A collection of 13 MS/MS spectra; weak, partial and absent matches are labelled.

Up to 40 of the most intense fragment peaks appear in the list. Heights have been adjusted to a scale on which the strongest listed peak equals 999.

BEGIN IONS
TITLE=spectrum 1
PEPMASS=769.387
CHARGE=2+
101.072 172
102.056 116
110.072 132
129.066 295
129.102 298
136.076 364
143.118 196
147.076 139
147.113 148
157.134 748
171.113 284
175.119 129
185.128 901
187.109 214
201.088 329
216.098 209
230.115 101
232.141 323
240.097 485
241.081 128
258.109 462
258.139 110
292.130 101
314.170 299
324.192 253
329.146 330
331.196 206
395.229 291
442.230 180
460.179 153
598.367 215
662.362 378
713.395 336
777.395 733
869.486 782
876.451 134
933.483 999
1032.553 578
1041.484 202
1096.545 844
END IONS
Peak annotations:
mz,ion
175.12,y1 +R
232.14,y2 +G
662.36,y6
777.40,y7 +D
876.45,y8 +V
933.48,y9 +G
1096.55,y10 +Y
185.13,b2 +LA
314.17,b3 +E
442.23,b4 +Q
598.37,y6-CH4SO
713.40,y7-CH4SO
869.49,y9-CH4SO
1032.55,y10-CH4SO
157.13,a2
143.12,internal GI-CO
171.11,internal GI
201.09,internal AE
230.12,internal EQ-CO
240.10,internal EQ-H2O
258.11,internal EQ
292.13,internal QY
329.15,internal AEQ
101.07,imm Q
102.06,imm E
136.08,imm Y
Rank 1: LAEQYGVDGIM(ox)IGR, probability 0.99
Matched intensity: 79%; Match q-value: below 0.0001; Source protein: Probable tRNA-dihydrouridine synthase 2 (dus2, O31546); Organism: Bacillus subtilis

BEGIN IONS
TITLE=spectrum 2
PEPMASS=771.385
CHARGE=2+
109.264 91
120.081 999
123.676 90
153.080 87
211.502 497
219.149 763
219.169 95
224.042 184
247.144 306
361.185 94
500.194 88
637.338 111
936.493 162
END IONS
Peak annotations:
mz,ion
637.34,y5
936.49,y8 +EAV
247.14,b2 +FV
361.19,b3 +N
219.15,a2
120.08,imm F
Rank 1: FVNSGTEAVM(ox)TTIR, probability 0.90
Matched intensity: 68%; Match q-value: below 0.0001; Source protein: Glutamate-1-semialdehyde 2,1-aminomutase 2 (gsaB, P71084); Organism: Bacillus subtilis

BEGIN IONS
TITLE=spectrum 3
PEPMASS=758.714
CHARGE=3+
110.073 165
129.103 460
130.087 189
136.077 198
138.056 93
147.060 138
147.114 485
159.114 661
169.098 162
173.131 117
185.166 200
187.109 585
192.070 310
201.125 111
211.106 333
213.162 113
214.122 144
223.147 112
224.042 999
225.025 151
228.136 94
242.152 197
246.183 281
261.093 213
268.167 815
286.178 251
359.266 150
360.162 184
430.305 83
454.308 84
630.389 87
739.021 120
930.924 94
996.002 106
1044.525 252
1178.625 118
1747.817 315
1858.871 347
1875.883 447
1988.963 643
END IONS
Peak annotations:
mz,ion
147.11,y1 +K
246.18,y2 +V
359.27,y3 +L
430.31,y4 +A
630.39,y6 +AE
1747.82,y15
1875.88,y16 +Q
1988.96,y17 +L
1044.53,y18(2+) +V
187.11,b2 +VS
286.18,b3 +V
129.10,y1-H2O
130.09,y1-NH3
1858.87,y16-NH3
169.10,b2-H2O
268.17,b3-H2O
159.11,a2
185.17,internal VL-CO
213.16,internal VL
242.15,internal LQ
Rank 1: VSVLQNC[+71.0371]EEDKNDVAEALVK, probability 0.90
Source protein: Probable RNA-binding protein YqeI (yqeI, P54454); Organism: Bacillus subtilis

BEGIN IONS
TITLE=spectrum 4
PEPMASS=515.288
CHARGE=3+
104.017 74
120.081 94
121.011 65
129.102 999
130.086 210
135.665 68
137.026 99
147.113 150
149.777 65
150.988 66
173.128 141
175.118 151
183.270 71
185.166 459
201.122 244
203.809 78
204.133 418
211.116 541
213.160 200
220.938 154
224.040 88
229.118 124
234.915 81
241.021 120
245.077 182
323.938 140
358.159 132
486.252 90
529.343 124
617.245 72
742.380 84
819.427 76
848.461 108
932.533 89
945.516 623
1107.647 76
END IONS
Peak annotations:
mz,ion
147.11,y1 +K
204.13,y2 +G
848.46,y7
945.52,y8 +P
486.25,b4
129.10,y1-H2O
130.09,y1-NH3
358.16,internal EDI
Rank 1: KEDILPYLRPDGK, probability 0.90
Matched intensity: 42%; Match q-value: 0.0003; Source protein: S-adenosylmethionine synthase (metK, P54419); Organism: Bacillus subtilis

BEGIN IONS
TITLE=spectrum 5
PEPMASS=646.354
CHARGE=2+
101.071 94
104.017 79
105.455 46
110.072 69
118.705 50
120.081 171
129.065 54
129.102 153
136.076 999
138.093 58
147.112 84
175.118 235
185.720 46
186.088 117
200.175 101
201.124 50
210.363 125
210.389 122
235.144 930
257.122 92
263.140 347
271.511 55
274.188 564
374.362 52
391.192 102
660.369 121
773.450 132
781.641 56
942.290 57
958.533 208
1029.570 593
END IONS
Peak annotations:
mz,ion
175.12,y1 +R
274.19,y2 +V
660.37,y6
773.45,y7 +I
958.53,y9 +GQ
1029.57,y10 +A
263.14,b2 +YV
235.14,a2
129.07,internal AG
186.09,internal GQ
201.12,internal IS
257.12,internal AGQ
101.07,imm Q
136.08,imm Y
Rank 1: YVAGQISALDVR, probability 0.99
Matched intensity: 76%; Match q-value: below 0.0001; Source protein: Uncharacterized aromatic compound monooxygenase YhjG (yhjG, O07561); Organism: Bacillus subtilis

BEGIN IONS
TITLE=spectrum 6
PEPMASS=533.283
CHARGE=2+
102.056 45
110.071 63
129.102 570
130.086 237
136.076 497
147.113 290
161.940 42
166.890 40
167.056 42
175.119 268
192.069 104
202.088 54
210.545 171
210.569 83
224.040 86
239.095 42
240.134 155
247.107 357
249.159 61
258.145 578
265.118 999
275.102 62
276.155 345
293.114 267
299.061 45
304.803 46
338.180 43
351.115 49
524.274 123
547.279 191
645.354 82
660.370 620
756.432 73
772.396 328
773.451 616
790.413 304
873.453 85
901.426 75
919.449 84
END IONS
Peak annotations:
mz,ion
147.11,y1 +K
276.16,y2 +E
547.28,y4 +RD
660.37,y5 +I
773.45,y6 +I
293.11,b2 +EY
790.41,b6
919.45,b7 +E
129.10,y1-H2O
130.09,y1-NH3
258.15,y2-H2O
756.43,y6-NH3
275.10,b2-H2O
772.40,b6-H2O
901.43,b7-H2O
102.06,a1
265.12,a2
524.27,precursor-H2O(2+)
136.08,imm Y
Rank 1: EYIIRDEK, probability 0.99
Matched intensity: 77%; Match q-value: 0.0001; Source protein: Uncharacterized protein YydD (yydD, Q45598); Organism: Bacillus subtilis

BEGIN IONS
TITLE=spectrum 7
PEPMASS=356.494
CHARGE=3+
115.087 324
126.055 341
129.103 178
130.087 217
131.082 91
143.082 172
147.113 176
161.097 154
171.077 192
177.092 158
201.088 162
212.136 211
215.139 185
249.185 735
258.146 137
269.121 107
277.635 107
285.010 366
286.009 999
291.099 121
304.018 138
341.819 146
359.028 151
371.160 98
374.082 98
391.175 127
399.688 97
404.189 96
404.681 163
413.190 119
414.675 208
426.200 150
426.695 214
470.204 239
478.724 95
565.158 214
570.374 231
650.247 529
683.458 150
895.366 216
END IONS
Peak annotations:
mz,ion
147.11,y1 +K
391.18,y3 +DE
478.72,y8(2+)
129.10,y1-H2O
130.09,y1-NH3
258.15,y2-H2O
470.20,y8-NH3(2+)
Rank 1: (pyro)-QYSAPFDEK, probability 0.90
Matched intensity: 14%; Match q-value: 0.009; Source protein: Teichoic acid poly(glycerol phosphate) polymerase (tagF, P13485); Organism: Bacillus subtilis

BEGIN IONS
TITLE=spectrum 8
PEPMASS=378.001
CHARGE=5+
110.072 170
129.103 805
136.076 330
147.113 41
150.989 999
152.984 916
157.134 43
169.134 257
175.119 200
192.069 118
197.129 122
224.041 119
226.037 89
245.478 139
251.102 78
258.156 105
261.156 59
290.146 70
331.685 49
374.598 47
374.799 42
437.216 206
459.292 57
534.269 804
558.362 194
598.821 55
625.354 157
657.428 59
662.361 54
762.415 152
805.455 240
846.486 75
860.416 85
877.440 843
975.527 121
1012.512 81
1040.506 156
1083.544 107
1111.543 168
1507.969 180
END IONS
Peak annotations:
mz,ion
175.12,y1 +R
290.15,y2 +D
437.22,y3 +F
534.27,y4 +P
662.36,y5 +K
331.69,y5(2+)
846.49,y7 +AL
258.16,b2 +RT
625.35,b5 +PNR
762.42,b6 +H
877.44,b7 +D
1040.51,b8 +Y
1111.54,b9 +A
860.42,b7-NH3
1012.51,a8
1083.54,a9
374.60,precursor-NH3(5+)
110.07,imm H
136.08,imm Y
374.80,precursor-NH3(5+) 13C
Rank 1: RTPNRHDYALKPFDR, probability 0.99
Matched intensity: 45%; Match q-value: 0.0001; Source protein: Phosphopentomutase (drm, P46353); Organism: Bacillus subtilis

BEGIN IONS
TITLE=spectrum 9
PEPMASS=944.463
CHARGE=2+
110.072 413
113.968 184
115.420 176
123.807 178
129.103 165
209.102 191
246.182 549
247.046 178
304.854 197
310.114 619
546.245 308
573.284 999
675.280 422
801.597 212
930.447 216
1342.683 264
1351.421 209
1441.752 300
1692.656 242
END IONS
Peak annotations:
mz,ion
246.18,y2 +VK
573.28,y5 +PDD
1342.68,y13
1441.75,y14 +V
310.11,b3 +DGH
546.25,b5 +HV
675.28,b6 +E
930.45,b9 +LAA
129.10,y1-H2O
110.07,imm H
Rank 1: DGHHVELAANIGTPDDVK, probability 0.90
Matched intensity: 71%; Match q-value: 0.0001; Source protein: Phosphoenolpyruvate-protein phosphotransferase (ptsI, P08838); Organism: Bacillus subtilis

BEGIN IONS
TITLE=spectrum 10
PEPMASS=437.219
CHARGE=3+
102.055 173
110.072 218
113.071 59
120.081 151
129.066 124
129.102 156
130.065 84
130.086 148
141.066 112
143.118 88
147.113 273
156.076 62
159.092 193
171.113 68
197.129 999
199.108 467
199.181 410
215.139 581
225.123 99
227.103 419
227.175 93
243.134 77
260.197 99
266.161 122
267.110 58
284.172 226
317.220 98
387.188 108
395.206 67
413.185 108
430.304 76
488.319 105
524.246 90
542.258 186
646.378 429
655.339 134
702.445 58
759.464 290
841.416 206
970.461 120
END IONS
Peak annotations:
mz,ion
147.11,y1 +K
284.17,y2 +H
542.26,y4 +EE
655.34,y5 +I
841.42,y6 +W
970.46,y7 +E
243.13,b2 +EL
129.10,y1-H2O
130.09,y1-NH3
266.16,y2-H2O
395.21,y3-H2O
524.25,y4-H2O
225.12,b2-H2O
102.06,a1
215.14,a2
110.07,imm H
159.09,imm W
Rank 1: ELPEWIEEHK, probability 0.99
Matched intensity: 40%; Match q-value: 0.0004; Source protein: tRNA uridine(34) hydroxylase (trhO, O31457); Organism: Bacillus subtilis

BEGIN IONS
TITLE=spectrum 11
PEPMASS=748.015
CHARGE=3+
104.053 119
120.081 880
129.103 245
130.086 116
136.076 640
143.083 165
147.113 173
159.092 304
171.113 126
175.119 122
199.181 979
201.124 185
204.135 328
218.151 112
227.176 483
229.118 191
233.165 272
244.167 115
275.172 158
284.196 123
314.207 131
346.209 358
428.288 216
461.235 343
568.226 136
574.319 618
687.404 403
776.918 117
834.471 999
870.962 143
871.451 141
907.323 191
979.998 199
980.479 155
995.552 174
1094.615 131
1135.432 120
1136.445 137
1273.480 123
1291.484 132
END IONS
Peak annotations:
mz,ion
147.11,y1 +K
204.14,y2 +G
275.17,y3 +A
346.21,y4 +A
461.24,y5 +D
574.32,y6 +L
687.40,y7 +L
834.47,y8 +F
907.32,b8
1135.43,b10 +LD
568.23,b10(2+)
129.10,y1-H2O
130.09,y1-NH3
1291.48,b12-H2O
143.08,internal AA
199.18,internal LL-CO
201.12,internal DL-CO
227.18,internal LL
229.12,internal DL
120.08,imm F
136.08,imm Y
Rank 1: YDGGHDFDLDSSVFLLDAAGK, probability 0.99
Matched intensity: 73%; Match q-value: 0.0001; Source protein: General stress protein 16U (yceD, P80875); Organism: Bacillus subtilis

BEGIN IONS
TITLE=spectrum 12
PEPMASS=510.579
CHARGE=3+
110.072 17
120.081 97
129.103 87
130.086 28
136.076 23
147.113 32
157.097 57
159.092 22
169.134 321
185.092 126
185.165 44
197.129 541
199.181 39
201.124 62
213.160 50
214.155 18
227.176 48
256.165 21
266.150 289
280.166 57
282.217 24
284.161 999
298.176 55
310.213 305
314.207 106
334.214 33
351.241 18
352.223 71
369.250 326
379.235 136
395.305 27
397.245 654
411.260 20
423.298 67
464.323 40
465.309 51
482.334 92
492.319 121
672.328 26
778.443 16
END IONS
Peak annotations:
mz,ion
147.11,y1 +K
672.33,y5
129.10,y1-H2O
130.09,y1-NH3
110.07,imm H
120.08,imm F
159.09,imm W
Rank 1: (pyro)-QKDEQFVWHAMK, probability 0.60

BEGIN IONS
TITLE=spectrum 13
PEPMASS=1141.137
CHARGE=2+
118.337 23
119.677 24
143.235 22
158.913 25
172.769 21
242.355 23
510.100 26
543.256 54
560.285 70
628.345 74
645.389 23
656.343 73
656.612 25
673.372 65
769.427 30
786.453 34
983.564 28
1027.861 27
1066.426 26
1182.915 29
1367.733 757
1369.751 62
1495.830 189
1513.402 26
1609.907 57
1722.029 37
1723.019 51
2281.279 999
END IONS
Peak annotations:
mz,ion
983.56,y11
1367.73,y15
1495.83,y16 +K
560.29,b6
673.37,b7 +L
786.45,b8 +L
543.26,b6-NH3
656.34,b7-NH3
769.43,b8-NH3
2281.28,precursor
Rank 1: FGAGNILLKPASEGTGVIAGGPVR, probability 0.60

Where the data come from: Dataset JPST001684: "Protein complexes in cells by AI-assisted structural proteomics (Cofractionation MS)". Source species: Bacillus subtilis subsp. subtilis str. 168. For digestion, trypsin was used. Instrument: Q Exactive.